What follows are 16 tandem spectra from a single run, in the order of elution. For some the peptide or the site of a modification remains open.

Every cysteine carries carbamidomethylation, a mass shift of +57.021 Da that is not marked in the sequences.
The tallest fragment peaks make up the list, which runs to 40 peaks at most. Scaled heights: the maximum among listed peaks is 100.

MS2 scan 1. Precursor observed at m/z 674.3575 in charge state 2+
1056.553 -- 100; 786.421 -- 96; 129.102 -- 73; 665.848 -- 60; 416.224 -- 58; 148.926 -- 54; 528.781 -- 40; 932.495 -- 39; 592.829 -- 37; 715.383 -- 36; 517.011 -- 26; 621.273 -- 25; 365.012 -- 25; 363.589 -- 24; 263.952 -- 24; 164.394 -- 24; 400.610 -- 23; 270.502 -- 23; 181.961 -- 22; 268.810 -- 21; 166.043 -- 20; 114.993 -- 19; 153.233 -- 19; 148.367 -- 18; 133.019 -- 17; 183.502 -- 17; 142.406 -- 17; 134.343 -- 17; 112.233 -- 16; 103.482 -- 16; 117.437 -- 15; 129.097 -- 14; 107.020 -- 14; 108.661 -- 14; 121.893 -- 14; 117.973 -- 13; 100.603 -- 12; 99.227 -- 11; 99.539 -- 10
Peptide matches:
  YKGNVANGKPSGR | 90%
Peak assignments:
416.224: y4+
528.781: y11++
592.829: y12++
665.848: parent-NH3++
715.383: y7+
786.421: y8+
932.495: b9+
1056.553: y11+

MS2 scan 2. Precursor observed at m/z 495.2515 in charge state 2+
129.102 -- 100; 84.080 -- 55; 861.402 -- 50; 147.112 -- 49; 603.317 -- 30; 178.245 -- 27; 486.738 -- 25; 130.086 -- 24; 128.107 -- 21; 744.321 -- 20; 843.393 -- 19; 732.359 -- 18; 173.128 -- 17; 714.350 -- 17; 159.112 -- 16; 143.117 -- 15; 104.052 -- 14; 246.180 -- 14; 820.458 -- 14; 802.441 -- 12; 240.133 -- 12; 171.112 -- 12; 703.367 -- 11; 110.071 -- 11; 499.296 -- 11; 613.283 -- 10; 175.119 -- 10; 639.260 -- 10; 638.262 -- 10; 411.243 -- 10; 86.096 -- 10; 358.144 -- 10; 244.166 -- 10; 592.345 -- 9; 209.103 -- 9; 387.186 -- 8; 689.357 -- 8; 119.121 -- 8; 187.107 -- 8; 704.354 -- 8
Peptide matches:
  KEEPEMVK | 99%
Peak assignments:
84.080: immonium K-NH3
104.052: immonium M
129.102: y1-H2O+
130.086: y1-NH3+
147.112: y1+
240.133: b2-H2O+
246.180: y2+
358.144: internal-PEM
387.186: b3+
486.738: parent-NH3++
603.317: y5+
613.283: b5+
714.350: y6-H2O+
732.359: y6+
744.321: b6+
843.393: b7+
861.402: y7+

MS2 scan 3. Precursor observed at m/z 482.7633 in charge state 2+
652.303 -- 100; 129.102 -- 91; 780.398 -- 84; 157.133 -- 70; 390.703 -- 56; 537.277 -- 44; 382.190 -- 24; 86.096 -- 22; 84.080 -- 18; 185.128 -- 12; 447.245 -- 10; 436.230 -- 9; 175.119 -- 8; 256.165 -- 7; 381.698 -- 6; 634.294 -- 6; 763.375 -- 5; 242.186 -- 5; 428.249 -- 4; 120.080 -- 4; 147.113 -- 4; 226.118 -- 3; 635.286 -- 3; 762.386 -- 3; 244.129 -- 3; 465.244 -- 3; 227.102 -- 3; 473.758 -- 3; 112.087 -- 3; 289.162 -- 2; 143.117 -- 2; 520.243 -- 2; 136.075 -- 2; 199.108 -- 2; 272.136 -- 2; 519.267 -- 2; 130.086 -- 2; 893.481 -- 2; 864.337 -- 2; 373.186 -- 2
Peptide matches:
  AIKDTFNR | 99%
Peak assignments:
84.080: immonium K-NH3
86.096: immonium L/I
112.087: immonium R-NH3
120.080: immonium F
157.133: a2+
175.119: y1+
185.128: b2+
242.186: internal-IK
244.129: internal-KD
272.136: y2-NH3+
289.162: y2+
381.698: y6-H2O++
382.190: y6-NH3++
390.703: y6++
428.249: b4+
436.230: y3+
447.245: y7++
473.758: parent-H2O++
519.267: y4-H2O+
537.277: y4+
634.294: y5-H2O+
652.303: y5+
762.386: y6-H2O+
763.375: y6-NH3+
780.398: y6+
893.481: y7+

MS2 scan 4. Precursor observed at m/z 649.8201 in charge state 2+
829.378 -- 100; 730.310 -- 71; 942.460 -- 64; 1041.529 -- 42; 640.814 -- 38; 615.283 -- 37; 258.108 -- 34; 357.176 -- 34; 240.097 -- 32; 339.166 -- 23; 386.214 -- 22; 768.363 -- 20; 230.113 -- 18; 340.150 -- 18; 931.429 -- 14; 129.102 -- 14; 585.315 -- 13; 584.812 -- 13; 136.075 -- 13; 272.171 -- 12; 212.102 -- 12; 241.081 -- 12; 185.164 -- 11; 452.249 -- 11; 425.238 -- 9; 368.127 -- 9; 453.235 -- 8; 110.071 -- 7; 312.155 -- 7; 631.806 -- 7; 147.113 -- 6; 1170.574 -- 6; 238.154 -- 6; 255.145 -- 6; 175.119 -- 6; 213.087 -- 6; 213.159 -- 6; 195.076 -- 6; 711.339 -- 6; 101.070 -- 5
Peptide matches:
  QEVIVDNDNPR | 99%
Peak assignments:
101.070: a1+
175.119: y1+
185.164: internal-VI-CO
212.102: internal-NP
213.159: internal-VI
230.113: a2+
240.097: b2-H2O+
241.081: b2-NH3+
255.145: y2-NH3+
258.108: b2+
272.171: y2+
339.166: b3-H2O+
340.150: b3-NH3+
357.176: b3+
386.214: y3+
452.249: b4-H2O+
453.235: b4-NH3+
615.283: y5+
640.814: parent-H2O++
730.310: y6+
829.378: y7+
942.460: y8+
1041.529: y9+
1170.574: y10+
Probably co-isolated: YGM(+15.99)YGAYNSTR (2+, m/z 649.78): b3+ 368.127, y6+ 711.339, y7+ 768.363, y8+ 931.429

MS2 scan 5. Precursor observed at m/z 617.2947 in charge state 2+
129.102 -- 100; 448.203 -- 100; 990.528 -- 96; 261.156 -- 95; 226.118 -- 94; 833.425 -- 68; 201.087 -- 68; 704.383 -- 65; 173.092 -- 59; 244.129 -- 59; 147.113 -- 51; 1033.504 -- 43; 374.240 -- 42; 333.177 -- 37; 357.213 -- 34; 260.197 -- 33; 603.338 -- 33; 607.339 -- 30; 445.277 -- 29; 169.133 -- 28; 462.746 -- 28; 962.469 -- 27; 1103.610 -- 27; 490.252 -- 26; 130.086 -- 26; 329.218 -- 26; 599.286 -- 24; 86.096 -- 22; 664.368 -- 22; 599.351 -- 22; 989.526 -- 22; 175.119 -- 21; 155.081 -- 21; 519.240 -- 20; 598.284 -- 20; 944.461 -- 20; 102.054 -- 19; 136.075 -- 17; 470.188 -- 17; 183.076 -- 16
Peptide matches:
  EAAEETIDDIK | 99%
Peak assignments:
86.096: immonium L/I
102.054: a1+
129.102: y1-H2O+
130.086: y1-NH3+
147.113: y1+
173.092: a2+
183.076: b2-H2O+
201.087: b2+
244.129: a3+
260.197: y2+
357.213: y3-H2O+
490.252: y4+
603.338: y5+
704.383: y6+
833.425: y7+
944.461: y8-H2O+
962.469: y8+
1033.504: y9+

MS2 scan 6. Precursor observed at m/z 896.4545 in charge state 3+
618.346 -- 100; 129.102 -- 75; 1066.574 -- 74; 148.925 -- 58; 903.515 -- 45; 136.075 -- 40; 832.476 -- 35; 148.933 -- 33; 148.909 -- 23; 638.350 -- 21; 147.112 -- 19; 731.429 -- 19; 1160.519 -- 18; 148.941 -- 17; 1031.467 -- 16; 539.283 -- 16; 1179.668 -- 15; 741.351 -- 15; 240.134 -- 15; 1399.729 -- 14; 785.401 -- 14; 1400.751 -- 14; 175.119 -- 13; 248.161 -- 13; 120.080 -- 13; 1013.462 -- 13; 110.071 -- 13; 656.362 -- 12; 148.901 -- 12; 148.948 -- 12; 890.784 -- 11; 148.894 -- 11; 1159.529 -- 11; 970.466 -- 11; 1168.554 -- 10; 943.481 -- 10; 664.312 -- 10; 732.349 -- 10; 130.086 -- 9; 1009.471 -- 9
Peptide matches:
  EGLKEVEMDEKGYIYATLPATTTK | 99%
Peak assignments:
129.102: y1-H2O+
130.086: y1-NH3+
136.075: immonium Y
147.112: y1+
248.161: y2+
539.283: b5-H2O+
618.346: y6+
638.350: b6-H2O+
656.362: b6+
664.312: b12-H2O++
731.429: y7+
785.401: b7+
832.476: y8+
890.784: parent-NH3+++
903.515: y9+
970.466: b17-NH3++
1013.462: b9-H2O+
1031.467: b9+
1066.574: y10+
1160.519: b10+
1179.668: y11+
1399.729: y13+

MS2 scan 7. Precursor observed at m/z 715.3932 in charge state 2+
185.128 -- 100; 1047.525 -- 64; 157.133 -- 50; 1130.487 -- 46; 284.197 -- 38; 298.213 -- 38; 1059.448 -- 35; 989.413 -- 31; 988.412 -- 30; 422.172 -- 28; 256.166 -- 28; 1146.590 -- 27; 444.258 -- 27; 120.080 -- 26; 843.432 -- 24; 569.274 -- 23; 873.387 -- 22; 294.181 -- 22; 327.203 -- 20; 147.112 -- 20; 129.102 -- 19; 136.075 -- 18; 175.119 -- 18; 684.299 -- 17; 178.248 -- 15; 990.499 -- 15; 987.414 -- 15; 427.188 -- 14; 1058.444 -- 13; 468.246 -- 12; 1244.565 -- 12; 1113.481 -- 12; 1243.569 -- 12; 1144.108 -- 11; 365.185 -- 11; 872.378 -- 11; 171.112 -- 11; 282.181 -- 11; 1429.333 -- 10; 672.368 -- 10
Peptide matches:
  GLIVGFGNLDTPAR | 99%
Peak assignments:
120.080: immonium F
171.112: b2+
175.119: y1+
284.197: b3+
444.258: y4+
672.368: y6+
843.432: y8+
990.499: y9+
1047.525: y10+
1146.590: y11+

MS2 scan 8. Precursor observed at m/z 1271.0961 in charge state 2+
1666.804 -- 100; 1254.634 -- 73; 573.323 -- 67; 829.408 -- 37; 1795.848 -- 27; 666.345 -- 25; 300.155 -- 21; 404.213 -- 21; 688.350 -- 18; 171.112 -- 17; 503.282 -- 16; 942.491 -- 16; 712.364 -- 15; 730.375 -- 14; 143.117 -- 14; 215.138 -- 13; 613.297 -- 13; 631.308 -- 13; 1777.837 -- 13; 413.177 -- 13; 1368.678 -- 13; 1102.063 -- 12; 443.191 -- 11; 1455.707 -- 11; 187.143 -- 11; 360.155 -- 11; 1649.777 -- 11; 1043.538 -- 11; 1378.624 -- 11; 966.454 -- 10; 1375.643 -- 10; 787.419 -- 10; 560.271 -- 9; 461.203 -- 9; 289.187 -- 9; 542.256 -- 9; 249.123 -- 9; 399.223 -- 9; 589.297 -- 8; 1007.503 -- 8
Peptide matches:
  LTLTWDAATEGM(+15.99)NNGYVDPTEVK | 90%
Peak assignments:
187.143: a2+
215.138: b2+
573.323: y5+
688.350: y6+
712.364: b6-H2O+
730.375: b6+
787.419: y7+
1007.503: y9+
1375.643: y13-CH4SO+

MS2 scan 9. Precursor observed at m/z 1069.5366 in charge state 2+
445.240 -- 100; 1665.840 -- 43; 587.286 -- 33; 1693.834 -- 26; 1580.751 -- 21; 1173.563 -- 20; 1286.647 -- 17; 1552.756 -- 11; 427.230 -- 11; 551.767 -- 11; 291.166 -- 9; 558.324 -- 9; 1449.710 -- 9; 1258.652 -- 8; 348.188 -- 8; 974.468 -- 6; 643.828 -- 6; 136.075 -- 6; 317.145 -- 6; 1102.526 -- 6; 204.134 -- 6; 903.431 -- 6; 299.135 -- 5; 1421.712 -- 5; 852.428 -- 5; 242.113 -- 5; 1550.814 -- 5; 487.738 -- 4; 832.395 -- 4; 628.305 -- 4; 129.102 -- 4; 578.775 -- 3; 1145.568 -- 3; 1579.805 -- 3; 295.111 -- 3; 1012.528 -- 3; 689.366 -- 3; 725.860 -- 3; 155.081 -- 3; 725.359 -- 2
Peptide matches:
  DLRNEGFAAQAIYMIPGSGK | 99%
Peak assignments:
129.102: y1-H2O+
136.075: immonium Y
155.081: internal-PG
204.134: y2+
242.113: internal-PGS
291.166: y3+
295.111: internal-YM
299.135: internal-PGSG
348.188: y4+
427.230: y5-H2O+
445.240: y5+
551.767: b10++
558.324: y6+
578.775: b11-NH3++
587.286: b11++
628.305: b5+
643.828: b12++
689.366: y7+
725.359: b13++
725.860: b13++ isotope
832.395: b7+
852.428: y8+
903.431: b8+
974.468: b9+
1102.526: b10+
1145.568: a11+
1173.563: b11+
1258.652: a12+
1286.647: b12+
1421.712: a13+
1449.710: b13+
1552.756: a14+
1580.751: b14+
1665.840: a15+
1693.834: b15+

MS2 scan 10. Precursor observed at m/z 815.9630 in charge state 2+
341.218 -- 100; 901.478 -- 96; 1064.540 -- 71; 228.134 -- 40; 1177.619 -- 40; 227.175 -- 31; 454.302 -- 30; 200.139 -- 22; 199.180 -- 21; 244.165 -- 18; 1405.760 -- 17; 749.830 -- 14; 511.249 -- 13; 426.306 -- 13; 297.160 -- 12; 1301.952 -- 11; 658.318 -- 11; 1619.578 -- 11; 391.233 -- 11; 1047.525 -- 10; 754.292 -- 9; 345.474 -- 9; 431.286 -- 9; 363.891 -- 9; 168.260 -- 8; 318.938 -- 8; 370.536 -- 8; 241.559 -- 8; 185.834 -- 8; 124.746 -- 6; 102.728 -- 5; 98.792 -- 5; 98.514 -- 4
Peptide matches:
  LINIIYPVGQEFPK | 99%
Peak assignments:
199.180: a2+
200.139: internal-IN-CO
227.175: b2+
228.134: internal-IN
244.165: y2+
341.218: b3+
391.233: y3+
426.306: a4+
454.302: b4+
511.249: internal-PVGQE
658.318: internal-PVGQEF
901.478: y8+
1064.540: y9+
1177.619: y10+

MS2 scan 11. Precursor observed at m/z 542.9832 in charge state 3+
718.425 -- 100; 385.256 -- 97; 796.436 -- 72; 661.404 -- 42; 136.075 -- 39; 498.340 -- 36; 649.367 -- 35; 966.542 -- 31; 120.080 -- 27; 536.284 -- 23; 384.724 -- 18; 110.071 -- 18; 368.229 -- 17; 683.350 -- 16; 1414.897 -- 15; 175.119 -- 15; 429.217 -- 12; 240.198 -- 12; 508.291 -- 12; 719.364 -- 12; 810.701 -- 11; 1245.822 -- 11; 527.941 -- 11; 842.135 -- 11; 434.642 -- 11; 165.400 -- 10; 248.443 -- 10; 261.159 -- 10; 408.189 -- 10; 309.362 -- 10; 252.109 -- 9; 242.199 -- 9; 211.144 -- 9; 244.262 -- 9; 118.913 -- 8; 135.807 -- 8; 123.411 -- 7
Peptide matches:
  IGDHIIFIGYLPIR | 99%
Peak assignments:
110.071: immonium H
120.080: immonium F
136.075: immonium Y
175.119: y1+
211.144: internal-LP
261.159: internal-IF
368.229: y3-NH3+
385.256: y3+
498.340: y4+
508.291: a5+
536.284: b5+
649.367: b6+
661.404: y5+
718.425: y6+
796.436: b7+
966.542: b9+

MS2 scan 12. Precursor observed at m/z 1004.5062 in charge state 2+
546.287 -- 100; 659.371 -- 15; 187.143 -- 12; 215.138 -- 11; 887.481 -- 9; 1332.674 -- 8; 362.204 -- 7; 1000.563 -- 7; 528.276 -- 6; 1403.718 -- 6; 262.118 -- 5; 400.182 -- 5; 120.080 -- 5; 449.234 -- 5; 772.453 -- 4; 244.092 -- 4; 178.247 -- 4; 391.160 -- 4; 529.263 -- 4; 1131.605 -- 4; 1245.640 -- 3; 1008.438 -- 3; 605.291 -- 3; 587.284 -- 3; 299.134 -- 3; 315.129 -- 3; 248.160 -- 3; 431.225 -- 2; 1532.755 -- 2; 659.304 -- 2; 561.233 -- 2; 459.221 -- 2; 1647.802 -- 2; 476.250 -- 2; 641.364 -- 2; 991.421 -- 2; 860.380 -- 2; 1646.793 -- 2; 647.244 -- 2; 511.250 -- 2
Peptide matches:
  TLFNEASNMLDIIPSNTK | 99%
Peak assignments:
120.080: immonium F
187.143: a2+
215.138: b2+
244.092: internal-NE
248.160: y2+
262.118: internal-FN
299.134: internal-PSN
315.129: internal-NEA
362.204: b3+
391.160: internal-FNE
400.182: internal-PSNT
431.225: y4-H2O+
449.234: y4+
459.221: b4-NH3+
476.250: b4+
528.276: y5-H2O+
529.263: y5-NH3+
546.287: y5+
587.284: b5-H2O+
605.291: b5+
641.364: y6-H2O+
659.304: b6-NH3+
659.371: y6+
772.453: y7+
860.380: b8-NH3+
887.481: y8+
991.421: b9-NH3+
1000.563: y9+
1008.438: b9+
1131.605: y10+
1245.640: y11+
1332.674: y12+
1403.718: y13+
1532.755: y14+
1646.793: b15+
1647.802: b15+ isotope

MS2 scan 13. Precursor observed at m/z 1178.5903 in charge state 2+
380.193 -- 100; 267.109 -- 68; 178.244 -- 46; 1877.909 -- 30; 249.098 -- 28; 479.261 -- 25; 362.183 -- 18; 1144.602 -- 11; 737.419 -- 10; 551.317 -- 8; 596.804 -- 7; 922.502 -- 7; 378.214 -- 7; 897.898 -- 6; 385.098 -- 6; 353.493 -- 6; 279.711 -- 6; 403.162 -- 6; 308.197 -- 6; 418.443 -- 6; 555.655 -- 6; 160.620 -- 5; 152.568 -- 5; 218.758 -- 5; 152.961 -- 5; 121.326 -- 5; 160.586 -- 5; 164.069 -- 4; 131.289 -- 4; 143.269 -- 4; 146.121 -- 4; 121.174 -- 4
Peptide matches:
  EHIVPDCLTFYLMSVYQLK | 90%
Peak assignments:
249.098: b2-H2O+
267.109: b2+
362.183: b3-H2O+
380.193: b3+
479.261: b4+
551.317: y4+
737.419: y6+
1144.602: y9+
1877.909: y15+

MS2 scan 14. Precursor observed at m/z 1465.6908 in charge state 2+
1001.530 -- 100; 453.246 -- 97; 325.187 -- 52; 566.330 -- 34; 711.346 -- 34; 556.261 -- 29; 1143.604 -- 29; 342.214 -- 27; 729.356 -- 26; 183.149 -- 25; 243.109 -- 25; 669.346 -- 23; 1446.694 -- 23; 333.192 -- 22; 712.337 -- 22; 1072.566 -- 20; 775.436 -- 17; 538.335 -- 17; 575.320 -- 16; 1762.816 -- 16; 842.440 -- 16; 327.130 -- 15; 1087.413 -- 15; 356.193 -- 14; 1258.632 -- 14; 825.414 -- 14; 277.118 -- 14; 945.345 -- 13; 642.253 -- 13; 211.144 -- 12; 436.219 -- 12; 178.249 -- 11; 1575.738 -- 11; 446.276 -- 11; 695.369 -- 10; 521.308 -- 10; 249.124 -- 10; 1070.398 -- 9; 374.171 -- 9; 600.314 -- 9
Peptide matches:
  EFPINQIPNDWEGMDAAPESLEIWK as its M+1 isotope | 80%
  EFPINQIPDDWEGMDAAPESLEIWK | 10%
Peak assignments (best match):
183.149: internal-PI-CO
211.144: internal-PI
243.109: internal-NQ
249.124: a2+
277.118: b2+
325.187: internal-PIN
327.130: internal-PND
333.192: y2+
356.193: internal-INQ
374.171: b3+
446.276: y3+
453.246: internal-PINQ
556.261: internal-PESLE
566.330: internal-PINQI
575.320: y4+
642.253: internal-PNDWE
669.346: internal-PESLEI
711.346: b6-H2O+
729.356: b6+
775.436: y6+
825.414: b7-NH3+
842.440: b7+
1001.530: y8+
1072.566: y9+
1143.604: y10+
1258.632: y11+
1446.694: y13+
1575.738: y14+

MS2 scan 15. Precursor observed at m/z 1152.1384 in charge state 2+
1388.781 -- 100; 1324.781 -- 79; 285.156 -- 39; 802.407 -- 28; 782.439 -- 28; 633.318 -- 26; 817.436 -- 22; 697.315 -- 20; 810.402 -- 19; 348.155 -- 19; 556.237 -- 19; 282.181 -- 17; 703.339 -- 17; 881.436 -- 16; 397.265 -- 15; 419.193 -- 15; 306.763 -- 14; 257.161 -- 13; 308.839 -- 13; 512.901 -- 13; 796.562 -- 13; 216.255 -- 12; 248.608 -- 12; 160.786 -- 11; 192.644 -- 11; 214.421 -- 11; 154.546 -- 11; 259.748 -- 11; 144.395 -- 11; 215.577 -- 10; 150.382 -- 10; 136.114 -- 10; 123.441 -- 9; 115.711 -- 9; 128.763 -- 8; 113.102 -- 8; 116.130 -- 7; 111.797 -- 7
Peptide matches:
  VGQVFEAAIPIAIIAIGM(+15.99)SSATK | 90%
Peak assignments:
257.161: a3+
282.181: internal-AIP
285.156: b3+
348.155: internal-FEA
419.193: internal-FEAA
633.318: y7-CH4SO+
697.315: y7+
802.407: b8+
810.402: y8+
817.436: y9-CH4SO+
881.436: y9+
1324.781: y14-CH4SO+
1388.781: y14+

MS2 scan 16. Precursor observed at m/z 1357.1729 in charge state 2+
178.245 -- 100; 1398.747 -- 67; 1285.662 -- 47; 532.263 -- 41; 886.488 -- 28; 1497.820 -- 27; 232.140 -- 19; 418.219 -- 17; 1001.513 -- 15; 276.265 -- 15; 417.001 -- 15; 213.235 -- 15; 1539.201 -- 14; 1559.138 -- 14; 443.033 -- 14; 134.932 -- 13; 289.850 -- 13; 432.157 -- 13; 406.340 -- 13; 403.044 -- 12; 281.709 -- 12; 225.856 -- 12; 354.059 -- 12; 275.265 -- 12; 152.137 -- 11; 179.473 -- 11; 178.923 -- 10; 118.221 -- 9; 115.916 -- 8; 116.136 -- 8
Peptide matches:
  MANDLNDGGTNLVLGNLDQLINWGR | 90%
Peak assignments:
232.140: y2+
418.219: y3+
432.157: b4+
532.263: y4+
886.488: y7+
1001.513: y8+
1285.662: y11+
1398.747: y12+
1497.820: y13+

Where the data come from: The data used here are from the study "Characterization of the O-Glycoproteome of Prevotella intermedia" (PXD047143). The sample is from Prevotella intermedia ATCC 25611 = DSM 20706. Conditions of this sample: strain: ATCC 25611. Proteins were subjected to digestion with trypsin. The mass spectrometer was Orbitrap Fusion Lumos.